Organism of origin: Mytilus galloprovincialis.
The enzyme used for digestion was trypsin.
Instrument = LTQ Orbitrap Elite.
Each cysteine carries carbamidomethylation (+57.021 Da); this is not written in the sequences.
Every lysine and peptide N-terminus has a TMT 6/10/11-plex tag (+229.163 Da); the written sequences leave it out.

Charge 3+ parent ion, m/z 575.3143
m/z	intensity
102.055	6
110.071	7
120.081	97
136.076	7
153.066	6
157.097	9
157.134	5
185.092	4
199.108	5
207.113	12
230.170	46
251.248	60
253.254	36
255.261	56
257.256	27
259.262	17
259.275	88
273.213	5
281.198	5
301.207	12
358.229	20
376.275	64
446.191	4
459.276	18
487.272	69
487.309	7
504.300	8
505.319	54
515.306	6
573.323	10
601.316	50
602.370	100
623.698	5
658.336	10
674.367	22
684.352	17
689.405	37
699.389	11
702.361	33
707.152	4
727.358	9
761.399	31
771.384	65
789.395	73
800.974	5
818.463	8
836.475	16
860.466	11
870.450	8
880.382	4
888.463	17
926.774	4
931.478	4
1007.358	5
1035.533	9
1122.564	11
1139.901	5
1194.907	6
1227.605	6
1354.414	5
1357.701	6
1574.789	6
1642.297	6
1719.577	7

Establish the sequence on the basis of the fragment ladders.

At charge 3+, a precursor m/z of 575.3143 gives a neutral mass of 1722.921 Da.

y-ion series, C-terminus onward, starting at 19.018 (water plus a proton):
y1 376.275: +357.257 = K(+229.16)
y2 505.319: +129.044 = E
y3 602.370: +97.051 = P
y4 689.405: +87.035 = S
y5 836.475: +147.070 = F
Taking the last y ion from MH+ leaves 887.45 = an unassigned stretch

Here is the b series, read from the N-terminus and starting from a proton (1.007):
b1 301.207: +300.200 = A with the terminal +229.16
b2 358.229: +57.022 = G
b3 487.272: +129.043 = E
b4 601.316: +114.044 = N
b5 702.361: +101.045 = T
b6 789.395: +87.034 = S
b7 888.463: +99.068 = V
b8 1035.533: +147.070 = F
b9 1122.564: +87.031 = S
Going from the last b ion to the whole peptide (MH+ minus water): 583.35 = an unassigned stretch

AGENTSVFSPEK, calculated mass 1722.919 Da, is the peptide that was matched.

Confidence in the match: secure, 99%
Identified fragments: y3 = 602.37, immonium F = 120.08, b6 = 789.40, b3 = 487.27, b6-H2O = 771.38, y1 = 376.28, y2 = 505.32, b4 = 601.32, cleaved tag = 230.17, y4 = 689.41, b5 = 702.36, a6 = 761.40, a5 = 674.37, b2 = 358.23, a3 = 459.28, b5-H2O = 684.35, b7 = 888.46, y5 = 836.48, b1 = 301.21, a7 = 860.47, b9 = 1122.56, a4 = 573.32, int. SP-CO = 157.10, b8 = 1035.53, b7-H2O = 870.45, y5-H2O = 818.46, y2-H2O = 487.31, immonium E = 102.06, a1 = 273.21, int. SP = 185.09